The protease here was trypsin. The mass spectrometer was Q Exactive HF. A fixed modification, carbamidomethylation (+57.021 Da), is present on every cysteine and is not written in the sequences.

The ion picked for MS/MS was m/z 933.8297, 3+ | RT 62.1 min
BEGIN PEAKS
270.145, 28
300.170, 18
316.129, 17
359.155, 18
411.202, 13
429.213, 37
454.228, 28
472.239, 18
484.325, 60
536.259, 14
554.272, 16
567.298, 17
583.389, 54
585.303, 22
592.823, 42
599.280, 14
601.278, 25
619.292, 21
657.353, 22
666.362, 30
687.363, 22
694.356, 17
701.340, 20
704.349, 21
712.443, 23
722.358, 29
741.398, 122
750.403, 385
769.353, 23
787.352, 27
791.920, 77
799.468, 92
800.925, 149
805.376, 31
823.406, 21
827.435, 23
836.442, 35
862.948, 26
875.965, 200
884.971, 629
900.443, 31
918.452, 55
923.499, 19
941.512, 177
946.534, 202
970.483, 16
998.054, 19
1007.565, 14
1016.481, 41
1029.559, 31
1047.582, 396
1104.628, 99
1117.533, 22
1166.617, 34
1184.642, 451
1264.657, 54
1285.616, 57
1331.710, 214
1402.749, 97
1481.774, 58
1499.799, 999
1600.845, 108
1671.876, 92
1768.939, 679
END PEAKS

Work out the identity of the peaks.
y4 at 484.325, y5 +V at 583.389, y6 +E at 712.443, y7 +S at 799.468, y8 +F at 946.534, y9 +T at 1047.582, y10 +H at 1184.642, y10^2 at 592.823, y11 +F at 1331.710, y11^2 at 666.362, y12 +A at 1402.749, y13 +P at 1499.799, y13^2 at 750.403, y14 +T at 1600.845, y14^2 at 800.925, y15 +A at 1671.876, y15^2 at 836.442, y16 +P at 1768.939, y16^2 at 884.971, y17^2 +L at 941.512, y18^2 +L at 998.054, b6 at 619.292, b7 +W at 805.376, b8 +L at 918.452, y10-18 at 1166.617, y11-18^2 at 657.353, y13-18 at 1481.774, y13-18^2 at 741.398, y14-18^2 at 791.920, y15-18^2 at 827.435, y16-18^2 at 875.965, b4-18 at 359.155, b5-18 at 472.239, b6-18 at 601.278, b7-18 at 787.352, b8-18 at 900.443, internal PAT at 270.145, internal WL at 300.170, internal EW at 316.129, internal LEW-18 at 411.202, internal LEW at 429.213, internal PAFHT at 554.272, internal PATPAF at 585.303, internal PAFHTF at 701.340

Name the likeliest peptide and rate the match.
TSTSLEWLLPATPAFHTFSEVPVLR
Estimated confidence: 99%

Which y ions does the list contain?
y4, y5, y6, y7, y8, y9, y10, y11, y12, y13, y14, y15, y16, y17 and y18.

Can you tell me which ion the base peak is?
The peak at m/z 1499.799 belongs to y13, i.e. the last 13 residues (PAFHTFSEVPVLR), charge 1+.

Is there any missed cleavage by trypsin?
Zero missed sites.